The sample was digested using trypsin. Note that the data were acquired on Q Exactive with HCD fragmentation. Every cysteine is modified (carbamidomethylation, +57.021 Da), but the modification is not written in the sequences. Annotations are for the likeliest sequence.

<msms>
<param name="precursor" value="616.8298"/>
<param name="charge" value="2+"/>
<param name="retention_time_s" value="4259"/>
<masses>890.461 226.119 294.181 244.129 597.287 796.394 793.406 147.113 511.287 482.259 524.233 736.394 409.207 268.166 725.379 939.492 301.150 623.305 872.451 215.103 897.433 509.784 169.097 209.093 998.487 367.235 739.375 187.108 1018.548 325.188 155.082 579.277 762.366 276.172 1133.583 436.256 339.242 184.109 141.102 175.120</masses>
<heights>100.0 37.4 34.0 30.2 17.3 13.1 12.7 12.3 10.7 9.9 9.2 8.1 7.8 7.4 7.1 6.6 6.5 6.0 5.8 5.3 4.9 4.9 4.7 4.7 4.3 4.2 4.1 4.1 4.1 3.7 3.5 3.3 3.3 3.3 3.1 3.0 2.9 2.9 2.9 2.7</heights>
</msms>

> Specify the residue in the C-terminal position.
Lysine, written K.

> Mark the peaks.
147.113 y1
294.181 y2
409.207 y3
524.233 y4
623.305 y5
736.394 y6
793.406 y7
890.461 y8
1018.548 y9
509.784 y9++
1133.583 y10
215.103 b2
939.492 b9
276.172 y2-H2O
872.451 y8-H2O
325.188 b3-H2O
187.108 a2
155.082 internal PG
244.129 internal DK
268.166 internal PGL
367.235 internal PGLV
482.259 internal PGLVD
597.287 internal PGLVDD

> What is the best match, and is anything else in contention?
1. VDKPGLVDDFK, probability 0.99

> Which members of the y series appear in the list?
y1, y2, y3, y4, y5, y6, y7, y8, y9 and y10.